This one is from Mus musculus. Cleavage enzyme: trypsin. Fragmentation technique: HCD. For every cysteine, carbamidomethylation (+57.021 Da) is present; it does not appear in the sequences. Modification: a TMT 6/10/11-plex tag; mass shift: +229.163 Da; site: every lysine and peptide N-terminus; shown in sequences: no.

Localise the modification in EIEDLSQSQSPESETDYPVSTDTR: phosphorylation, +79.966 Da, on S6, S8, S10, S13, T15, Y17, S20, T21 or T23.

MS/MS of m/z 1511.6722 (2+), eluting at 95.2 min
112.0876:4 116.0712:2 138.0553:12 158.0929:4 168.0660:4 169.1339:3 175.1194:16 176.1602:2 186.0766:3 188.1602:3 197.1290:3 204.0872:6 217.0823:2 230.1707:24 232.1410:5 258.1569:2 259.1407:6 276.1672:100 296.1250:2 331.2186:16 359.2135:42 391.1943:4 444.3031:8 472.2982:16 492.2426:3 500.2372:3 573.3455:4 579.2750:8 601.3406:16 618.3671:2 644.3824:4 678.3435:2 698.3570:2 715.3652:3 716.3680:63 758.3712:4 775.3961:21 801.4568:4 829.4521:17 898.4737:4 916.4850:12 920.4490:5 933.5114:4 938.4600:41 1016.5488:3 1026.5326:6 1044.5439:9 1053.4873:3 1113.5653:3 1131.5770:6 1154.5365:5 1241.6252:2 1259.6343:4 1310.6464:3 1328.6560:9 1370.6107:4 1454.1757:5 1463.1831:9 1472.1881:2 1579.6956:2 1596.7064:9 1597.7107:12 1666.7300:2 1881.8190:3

ion(s): b8 at 1131.5770 and b9 at 1259.6343 | fits: S10 | does not fit: S8. y12 at 1370.6107 and y14 at 1596.7064 will fit S10 but will not fit S13. What is seen for b6 at 916.4850, b7 at 1044.5439 and b8 at 1131.5770 fits S10 and does not fit S6. EIEDLSQSQS[Phospho]PESETDYPVSTDTR, modified at S10.

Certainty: 0.99
Explained peaks: Imm-R-17 112.09 | y1-17 158.09 | PV-28 internal 169.13 | y1 175.12 | PV internal 197.13 | ES internal 217.08 | whole tag 230.17 | y2-18 258.16 | y2-17 259.14 | y2 276.17 | a1 331.22 | b1 359.21 | y3 391.19 | a2 444.30 | b2 472.30 | y4 492.24 | PVSTD internal 500.24 | a3 573.35 | y5 579.28 | b3 601.34 | y6 678.34 | b4-18 698.36 | b4 716.37 | y7-17 758.37 | y7 775.40 | a5 801.46 | b5 829.45 | b6-18 898.47 | b6 916.49 | y8-18 920.45 | y8 938.46 | a7 1016.55 | b7-18 1026.53 | b7 1044.54 | y9 1053.49 | b8-18 1113.57 | b8 1131.58 | y10 1154.54 | b9-18 1241.63 | b9 1259.63 | b10-98 1328.66 | y12 1370.61 | y14 1596.71 | y14+i 1597.71